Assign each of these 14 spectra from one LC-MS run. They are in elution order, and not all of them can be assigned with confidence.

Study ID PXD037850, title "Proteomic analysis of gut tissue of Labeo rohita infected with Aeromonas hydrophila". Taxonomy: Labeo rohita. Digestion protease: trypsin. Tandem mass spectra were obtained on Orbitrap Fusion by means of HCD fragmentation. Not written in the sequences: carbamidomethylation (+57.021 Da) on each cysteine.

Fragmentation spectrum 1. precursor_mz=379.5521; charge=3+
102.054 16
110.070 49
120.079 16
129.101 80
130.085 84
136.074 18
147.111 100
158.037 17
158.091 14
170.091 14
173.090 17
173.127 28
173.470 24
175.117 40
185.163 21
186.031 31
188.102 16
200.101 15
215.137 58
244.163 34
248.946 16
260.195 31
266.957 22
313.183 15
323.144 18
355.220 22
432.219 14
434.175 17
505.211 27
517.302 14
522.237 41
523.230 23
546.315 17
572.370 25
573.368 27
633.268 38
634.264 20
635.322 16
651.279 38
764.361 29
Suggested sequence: LEANHAQLIK (very strong, 99%)
Molecular formula: C50H85N15O15
Mass error: -0.4 ppm
Residues whose order the peaks leave open: L1-N4, A6-Q7
Matched peaks: 147.111 y1 +K, 260.195 y2 +I, 572.370 y5 +AQL, 355.220 y6++ +H, 764.361 b7, 129.101 y1-H2O, 130.085 y1-NH3, 215.137 a2, 313.183 internal AQL, 323.144 internal ANH, 102.054 imm E, 110.070 imm H

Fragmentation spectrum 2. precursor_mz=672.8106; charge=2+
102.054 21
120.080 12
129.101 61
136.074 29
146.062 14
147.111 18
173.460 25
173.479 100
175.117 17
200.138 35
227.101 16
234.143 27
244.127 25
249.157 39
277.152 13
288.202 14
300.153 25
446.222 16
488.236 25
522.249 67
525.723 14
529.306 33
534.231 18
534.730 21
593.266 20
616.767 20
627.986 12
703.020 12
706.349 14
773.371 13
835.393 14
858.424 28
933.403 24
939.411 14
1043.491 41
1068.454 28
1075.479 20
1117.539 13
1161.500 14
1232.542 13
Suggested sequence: LYECYKPEDK (strong, 90%)
Molecular formula: C60H89N13O20S
Mass error: -0.1 ppm
Residues whose order the peaks leave open: L1-Y2, C4-K6, P7-D9
Matched peaks: 147.111 y1 +K, 488.236 y4 +PED, 939.411 y7 +CYK, 1068.454 y8 +E, 534.730 y8++, 277.152 b2 +LY, 129.101 y1-H2O, 244.127 y2-H2O, 300.153 y5-NH3++, 525.723 y8-H2O++, 249.157 a2, 102.054 imm E, 136.074 imm Y

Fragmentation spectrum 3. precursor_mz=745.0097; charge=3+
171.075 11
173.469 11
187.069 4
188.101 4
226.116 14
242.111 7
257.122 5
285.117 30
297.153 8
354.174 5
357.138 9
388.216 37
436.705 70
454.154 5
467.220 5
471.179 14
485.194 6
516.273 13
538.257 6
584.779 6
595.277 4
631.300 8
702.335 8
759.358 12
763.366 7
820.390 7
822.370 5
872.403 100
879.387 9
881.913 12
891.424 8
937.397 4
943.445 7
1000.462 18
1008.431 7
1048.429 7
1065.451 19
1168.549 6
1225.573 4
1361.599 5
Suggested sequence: APPSDWPQEGEIVFDGTEMK (weak, 60%); other (weak, 40%)
Matched peaks: 1168.549 y10, 584.779 y10++, 1225.573 y11 +G, 879.387 b8, 1008.431 b9 +E, 1065.451 b10 +G, 1048.429 b10-NH3

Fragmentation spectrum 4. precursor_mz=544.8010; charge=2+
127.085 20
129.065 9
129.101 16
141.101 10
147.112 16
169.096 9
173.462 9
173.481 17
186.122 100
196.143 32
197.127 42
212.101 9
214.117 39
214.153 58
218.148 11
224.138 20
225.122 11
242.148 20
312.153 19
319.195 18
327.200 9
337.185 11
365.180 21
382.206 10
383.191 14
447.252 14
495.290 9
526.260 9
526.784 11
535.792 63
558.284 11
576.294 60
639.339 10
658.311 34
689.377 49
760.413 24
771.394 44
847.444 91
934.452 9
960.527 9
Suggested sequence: QLSAIEQTAK (very strong, 99%)
Molecular formula: C46H81N13O17
Mass error: +0.1 ppm
Residues whose order the peaks leave open: none
Matched peaks: 147.112 y1 +K, 218.148 y2 +A, 319.195 y3 +T, 447.252 y4 +Q, 576.294 y5 +E, 689.377 y6 +I, 760.413 y7 +A, 847.444 y8 +S, 960.527 y9 +L, 242.148 b2 +QL, 129.101 y1-H2O, 558.284 y5-H2O, 224.138 b2-H2O, 225.122 b2-NH3, 312.153 b3-NH3, 382.206 b4-H2O, 383.191 b4-NH3, 495.290 b5-H2O, 214.153 a2, 535.792 p-H2O++

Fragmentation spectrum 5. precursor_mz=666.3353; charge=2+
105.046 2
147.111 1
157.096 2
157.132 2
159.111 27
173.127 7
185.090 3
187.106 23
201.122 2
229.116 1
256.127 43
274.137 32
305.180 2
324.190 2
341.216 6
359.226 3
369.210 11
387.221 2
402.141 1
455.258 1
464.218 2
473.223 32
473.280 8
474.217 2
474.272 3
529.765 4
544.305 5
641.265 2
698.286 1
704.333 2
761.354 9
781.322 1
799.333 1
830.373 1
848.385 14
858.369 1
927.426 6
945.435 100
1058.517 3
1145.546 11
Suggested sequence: SVSLPSGCAPAGTK (very strong, 99%)
Molecular formula: C55H94N16O20S
Mass error: +0.7 ppm
Residues whose order the peaks leave open: S1-V2, A9-A11, G12-T13
Matched peaks: 147.111 y1 +K, 305.180 y3 +GT, 544.305 y6 +APA, 704.333 y7 +C, 761.354 y8 +G, 848.385 y9 +S, 945.435 y10 +P, 473.223 y10++, 1058.517 y11 +L, 529.765 y11++, 1145.546 y12 +S, 187.106 b2 +SV, 274.137 b3 +S, 387.221 b4 +L, 455.258 y5-H2O, 830.373 y9-H2O, 927.426 y10-H2O, 464.218 y10-H2O++, 256.127 b3-H2O, 369.210 b4-H2O, 159.111 a2, 359.226 a4, 157.096 internal PS-CO, 173.127 internal SL-CO, 185.090 internal PS, 201.122 internal SL, 402.141 internal PSGC

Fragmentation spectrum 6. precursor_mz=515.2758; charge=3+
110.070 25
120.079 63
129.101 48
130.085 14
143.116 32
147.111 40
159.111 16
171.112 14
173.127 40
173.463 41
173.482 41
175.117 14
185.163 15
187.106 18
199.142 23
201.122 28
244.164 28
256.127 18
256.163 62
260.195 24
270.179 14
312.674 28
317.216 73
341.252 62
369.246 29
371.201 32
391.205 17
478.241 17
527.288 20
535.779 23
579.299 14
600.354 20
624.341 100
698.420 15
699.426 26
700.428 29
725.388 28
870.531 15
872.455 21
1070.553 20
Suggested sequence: LSSVSPTFTPGVHSK (very strong, 99%)
Molecular formula: C69H110N18O22
Mass error: +0.9 ppm
Residues whose order the peaks leave open: L1-S2, S3-V4, P6-T7, G11-V12, H13-S14
Matched peaks: 147.111 y1 +K, 371.201 y3 +HS, 527.288 y5 +GV, 624.341 y6 +P, 312.674 y6++, 725.388 y7 +T, 872.455 y8 +F, 1070.553 y10 +PT, 535.779 y10++, 579.299 y11++ +S, 201.122 b2 +LS, 129.101 y1-H2O, 130.085 y1-NH3, 173.127 a2, 159.111 internal SV-CO, 187.106 internal SV, 256.127 internal TPG, 391.205 internal PGVH, 110.070 imm H, 120.079 imm F

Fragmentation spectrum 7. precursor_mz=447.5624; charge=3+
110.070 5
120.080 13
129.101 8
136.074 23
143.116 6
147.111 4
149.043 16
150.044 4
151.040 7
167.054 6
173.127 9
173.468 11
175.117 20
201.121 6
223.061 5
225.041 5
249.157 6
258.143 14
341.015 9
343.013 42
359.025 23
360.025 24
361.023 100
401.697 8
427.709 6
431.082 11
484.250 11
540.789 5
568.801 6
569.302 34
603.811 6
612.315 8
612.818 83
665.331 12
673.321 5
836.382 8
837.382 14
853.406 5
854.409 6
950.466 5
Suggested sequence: VYIYHGSAAGFR (strong, 90%)
Molecular formula: C63H89N17O16
Mass error: -1.5 ppm
Residues whose order the peaks leave open: V1-Y4, G6-F11
Matched peaks: 175.117 y1 +R, 665.331 y7, 401.697 y8++ +H, 110.070 imm H, 120.080 imm F, 136.074 imm Y

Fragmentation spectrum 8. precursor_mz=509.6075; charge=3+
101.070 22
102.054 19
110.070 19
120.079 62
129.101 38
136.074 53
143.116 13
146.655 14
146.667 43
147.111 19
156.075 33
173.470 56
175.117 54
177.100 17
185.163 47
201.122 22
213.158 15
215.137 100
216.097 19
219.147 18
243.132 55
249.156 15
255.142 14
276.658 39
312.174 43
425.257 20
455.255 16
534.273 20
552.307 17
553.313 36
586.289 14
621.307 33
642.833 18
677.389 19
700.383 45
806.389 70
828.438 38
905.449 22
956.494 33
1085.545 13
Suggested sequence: IELSQQQFQIHR (very strong, 99%)
Molecular formula: C67H107N21O20
Mass error: +0.4 ppm
Residues whose order the peaks leave open: I1-E2, S4-Q5
Matched peaks: 175.117 y1 +R, 312.174 y2 +H, 425.257 y3 +I, 553.313 y4 +Q, 700.383 y5 +F, 828.438 y6 +Q, 956.494 y7 +Q, 586.289 y9++ +SQ, 642.833 y10++ +L, 243.132 b2 +IE, 215.137 a2, 201.122 internal LS, 216.097 internal SQ, 101.070 imm Q, 102.054 imm E, 110.070 imm H, 120.079 imm F

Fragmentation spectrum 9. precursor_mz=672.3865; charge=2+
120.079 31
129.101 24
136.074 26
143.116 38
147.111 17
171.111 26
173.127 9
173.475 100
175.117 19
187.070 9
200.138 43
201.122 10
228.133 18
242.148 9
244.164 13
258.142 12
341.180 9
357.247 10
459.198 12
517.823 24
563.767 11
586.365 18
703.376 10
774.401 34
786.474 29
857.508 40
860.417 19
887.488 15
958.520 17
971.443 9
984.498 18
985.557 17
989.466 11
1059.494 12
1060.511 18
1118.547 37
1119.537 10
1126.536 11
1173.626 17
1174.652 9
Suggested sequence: AVSTQALSGAGILR (strong, 90%)
Molecular formula: C57H102N18O19
Mass error: +1.2 ppm
Residues whose order the peaks leave open: A1-V2, T4-Q5, L7-S8, G9-L13
Matched peaks: 175.117 y1 +R, 586.365 y6, 786.474 y8 +LS, 857.508 y9 +A, 171.111 b2 +AV, 258.142 b3 +S, 341.180 b4-H2O, 143.116 a2, 242.148 internal AGI

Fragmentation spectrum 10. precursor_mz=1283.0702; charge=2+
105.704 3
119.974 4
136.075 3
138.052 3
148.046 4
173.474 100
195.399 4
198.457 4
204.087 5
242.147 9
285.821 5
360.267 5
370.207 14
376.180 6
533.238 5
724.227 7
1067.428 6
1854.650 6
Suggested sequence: IQQLEEELEEEQGNM(ox)EMINDK (very weak, 35%); IQQLEEELEEEQGNMEM(ox)INDK (very weak, 25%); other (weak, 40%)
The fragments leave the site open.
Matched peaks under the best match: 376.180 y3 +NDK, 1067.428 y9, 242.147 b2 +IQ, 370.207 b3 +Q

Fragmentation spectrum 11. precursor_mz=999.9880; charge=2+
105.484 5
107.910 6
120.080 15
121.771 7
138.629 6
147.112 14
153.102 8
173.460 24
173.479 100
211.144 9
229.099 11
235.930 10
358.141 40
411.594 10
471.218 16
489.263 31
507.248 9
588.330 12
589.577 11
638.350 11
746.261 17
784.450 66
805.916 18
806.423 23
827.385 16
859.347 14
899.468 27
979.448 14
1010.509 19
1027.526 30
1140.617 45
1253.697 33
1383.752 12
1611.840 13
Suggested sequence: GDTDPMELLQDPVVGDVAK (very strong, 99%)
Molecular formula: C85H139N21O32S
Mass error: -0.1 ppm
Residues whose order the peaks leave open: G1-D4, P5-E7, P12-V13, G15-A18
Matched peaks: 147.112 y1 +K, 489.263 y5, 588.330 y6 +V, 784.450 y8 +PV, 899.468 y9 +D, 1027.526 y10 +Q, 1140.617 y11 +L, 1253.697 y12 +L, 805.916 y15++ +PME, 746.261 b7, 859.347 b8 +L, 1010.509 y10-NH3, 229.099 internal PM, 358.141 internal PME, 806.423 y15++ iso1

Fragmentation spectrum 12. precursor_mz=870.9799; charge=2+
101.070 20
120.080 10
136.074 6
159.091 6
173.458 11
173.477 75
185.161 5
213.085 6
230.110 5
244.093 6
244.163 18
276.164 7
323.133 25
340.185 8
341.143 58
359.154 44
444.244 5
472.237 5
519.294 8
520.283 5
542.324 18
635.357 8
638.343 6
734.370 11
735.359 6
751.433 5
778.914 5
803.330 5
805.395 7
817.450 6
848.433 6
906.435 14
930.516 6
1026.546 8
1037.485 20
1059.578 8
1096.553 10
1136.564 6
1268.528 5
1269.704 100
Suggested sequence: ETQIPLELNAIFQPK (strong, 90%)
Molecular formula: C80H129N19O24
Mass error: -0.3 ppm
Residues whose order the peaks leave open: E1-Q3, P5-L6, E7-L8, N9-I11, F12-Q13, P14-K15
Matched peaks: 244.163 y2 +PK, 519.294 y4 +FQ, 817.450 y7 +NAI, 1059.578 y9 +EL, 1269.704 y11 +PL, 635.357 y11++, 359.154 b3 +ETQ, 472.237 b4 +I, 213.085 b2-H2O, 341.143 b3-H2O, 444.244 a4, 230.110 internal TQ, 340.185 internal PLE, 638.343 internal PLELNA, 101.070 imm Q, 120.080 imm F

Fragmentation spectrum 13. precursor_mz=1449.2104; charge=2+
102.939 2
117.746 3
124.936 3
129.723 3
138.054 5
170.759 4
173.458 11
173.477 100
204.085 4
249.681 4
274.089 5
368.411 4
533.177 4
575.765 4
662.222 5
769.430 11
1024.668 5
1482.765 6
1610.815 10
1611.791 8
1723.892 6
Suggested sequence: DSSQDEIGASAILGAQLDDELGGGPVQVR (weak, 60%); other (weak, 40%)
Matched peaks: 769.430 y8, 1482.765 y14, 1610.815 y16 +GA, 1723.892 y17 +L, 533.177 b5, 662.222 b6 +E

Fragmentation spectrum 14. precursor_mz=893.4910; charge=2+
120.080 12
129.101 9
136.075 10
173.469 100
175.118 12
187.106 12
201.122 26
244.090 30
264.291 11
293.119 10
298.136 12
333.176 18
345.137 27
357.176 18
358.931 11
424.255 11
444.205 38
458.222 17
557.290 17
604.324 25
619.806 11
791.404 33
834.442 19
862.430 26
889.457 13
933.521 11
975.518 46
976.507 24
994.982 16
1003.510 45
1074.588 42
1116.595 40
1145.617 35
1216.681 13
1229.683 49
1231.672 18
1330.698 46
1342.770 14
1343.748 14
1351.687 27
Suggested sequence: VTDQIIINWVNETLK (strong, 90%)
Molecular formula: C81H132N20O25
Mass error: +0.1 ppm
Residues whose order the peaks leave open: V1-T2, D3-Q4, W9-V10, N11-K15
Matched peaks: 604.324 y5, 889.457 y7 +WV, 1003.510 y8 +N, 1116.595 y9 +I, 1229.683 y10 +I, 1342.770 y11 +I, 201.122 b2 +VT, 444.205 b4 +DQ, 557.290 b5 +I, 129.101 y1-H2O, 298.136 b3-H2O, 345.137 internal TDQ, 357.176 internal DQI, 458.222 internal TDQI